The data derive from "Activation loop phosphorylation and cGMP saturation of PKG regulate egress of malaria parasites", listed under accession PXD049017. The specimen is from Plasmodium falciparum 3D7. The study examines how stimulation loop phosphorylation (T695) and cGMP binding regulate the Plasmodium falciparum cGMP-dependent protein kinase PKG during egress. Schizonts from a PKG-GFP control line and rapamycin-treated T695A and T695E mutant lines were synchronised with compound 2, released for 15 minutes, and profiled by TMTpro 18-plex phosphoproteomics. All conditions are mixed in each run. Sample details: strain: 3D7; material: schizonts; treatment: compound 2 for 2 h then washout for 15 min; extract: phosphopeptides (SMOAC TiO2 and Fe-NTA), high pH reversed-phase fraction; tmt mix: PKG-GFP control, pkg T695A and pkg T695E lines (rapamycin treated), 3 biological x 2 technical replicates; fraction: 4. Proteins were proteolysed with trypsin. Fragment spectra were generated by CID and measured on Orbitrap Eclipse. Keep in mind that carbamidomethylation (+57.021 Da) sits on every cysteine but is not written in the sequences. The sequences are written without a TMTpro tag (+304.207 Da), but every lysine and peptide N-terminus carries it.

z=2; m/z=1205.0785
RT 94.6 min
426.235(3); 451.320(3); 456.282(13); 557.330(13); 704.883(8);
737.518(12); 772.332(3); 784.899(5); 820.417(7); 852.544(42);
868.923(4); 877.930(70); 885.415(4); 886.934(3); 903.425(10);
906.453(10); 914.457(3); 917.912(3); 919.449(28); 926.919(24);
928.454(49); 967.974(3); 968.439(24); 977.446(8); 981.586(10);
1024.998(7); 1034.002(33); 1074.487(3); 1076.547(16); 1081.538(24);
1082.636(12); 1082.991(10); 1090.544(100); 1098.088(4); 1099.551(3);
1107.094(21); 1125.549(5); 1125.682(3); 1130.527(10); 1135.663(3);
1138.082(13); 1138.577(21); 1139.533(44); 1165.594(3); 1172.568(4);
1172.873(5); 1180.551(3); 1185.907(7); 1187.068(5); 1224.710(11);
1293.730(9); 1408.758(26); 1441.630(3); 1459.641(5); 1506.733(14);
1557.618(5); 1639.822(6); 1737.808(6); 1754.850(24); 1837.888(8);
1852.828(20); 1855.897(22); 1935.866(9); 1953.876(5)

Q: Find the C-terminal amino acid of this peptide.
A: Leucine or isoleucine, i.e. L/I.

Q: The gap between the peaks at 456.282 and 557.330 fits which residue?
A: Here the gap is 101.048, a match for threonine (T) with its residue mass of 101.048.

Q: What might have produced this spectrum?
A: KDETAAS[+79.9663]DCADTPNIL (confident)

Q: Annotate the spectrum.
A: 426.235 TPNI internal; 456.282 y4; 557.330 y5; 704.883 b8-H3PO4++; 737.518 b1; 784.899 b9-H3PO4++; 820.417 b10-H3PO4++; 852.544 b2; 877.930 b11-H3PO4++; 885.415 y8-H2O; 903.425 y8; 917.912 b11-H2O++; 926.919 b11++; 928.454 b12-H3PO4++; 968.439 b12-H2O++; 977.446 b12++; 981.586 b3; 1034.002 b14-H3PO4++; 1074.487 b14-NH3++; 1082.636 b4; 1082.991 b14++; 1090.544 b15-H3PO4++; 1130.527 b15-H2O++; 1135.663 b5-H2O; 1139.533 b15++; 1224.710 b6; 1293.730 b7-H3PO4; 1408.758 b8-H3PO4; 1459.641 y14-H3PO4; 1506.733 b8; 1557.618 y14; 1639.822 b10-H3PO4; 1737.808 b10; 1754.850 b11-H3PO4; 1852.828 b11; 1855.897 b12-H3PO4; 1935.866 b12-H2O; 1953.876 b12

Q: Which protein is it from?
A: Polyadenylate-binding protein (PF3D7_1224300, Q8I5H4), residues 402 to 417.